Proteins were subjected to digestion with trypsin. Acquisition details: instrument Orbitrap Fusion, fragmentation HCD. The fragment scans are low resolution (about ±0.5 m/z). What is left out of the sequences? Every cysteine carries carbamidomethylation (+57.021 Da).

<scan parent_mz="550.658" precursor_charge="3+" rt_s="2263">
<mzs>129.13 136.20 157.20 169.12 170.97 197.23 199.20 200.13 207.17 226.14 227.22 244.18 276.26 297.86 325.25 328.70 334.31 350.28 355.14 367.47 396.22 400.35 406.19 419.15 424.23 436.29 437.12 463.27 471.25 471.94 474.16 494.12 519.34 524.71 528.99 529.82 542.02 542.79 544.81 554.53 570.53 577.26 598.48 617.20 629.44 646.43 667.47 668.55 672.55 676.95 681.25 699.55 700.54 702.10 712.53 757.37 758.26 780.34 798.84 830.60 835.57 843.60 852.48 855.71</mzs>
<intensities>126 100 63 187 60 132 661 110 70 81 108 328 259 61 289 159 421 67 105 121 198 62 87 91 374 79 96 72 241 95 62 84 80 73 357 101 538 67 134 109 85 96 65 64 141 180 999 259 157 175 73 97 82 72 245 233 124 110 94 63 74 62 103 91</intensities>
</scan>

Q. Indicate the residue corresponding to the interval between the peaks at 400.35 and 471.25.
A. The interval measures 70.90 and matches alanine (A), residue mass 71.04.

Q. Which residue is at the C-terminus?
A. Lysine, K.

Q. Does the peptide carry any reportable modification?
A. No, none to report.

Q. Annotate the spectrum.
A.
244.18  y2 +PK
400.35  y4 +GV
471.25  y5 +A
570.53  y6 +V
667.47  y7 +P
334.31  y7^2
852.48  y9 +GQ
676.95  y14^2
712.53  y15^2 +A
227.22  b2 +LI
598.48  b6
699.55  b7 +T
350.28  b7^2
129.13  y1-H2O
226.14  y2-H2O
325.25  y3-H2O
835.57  y9-NH3
199.20  a2
544.81  precursor-H2O^3
668.55  y7 isotope

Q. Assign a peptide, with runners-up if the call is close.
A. LIAKDGTVGQPVAGVPK (almost certain, 99%)

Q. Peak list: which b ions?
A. b2, b6 and b7.

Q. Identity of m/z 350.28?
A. Assignment for m/z 350.28: b7^2, i.e. the first 7 residues (LIAKDGT), charge 2+.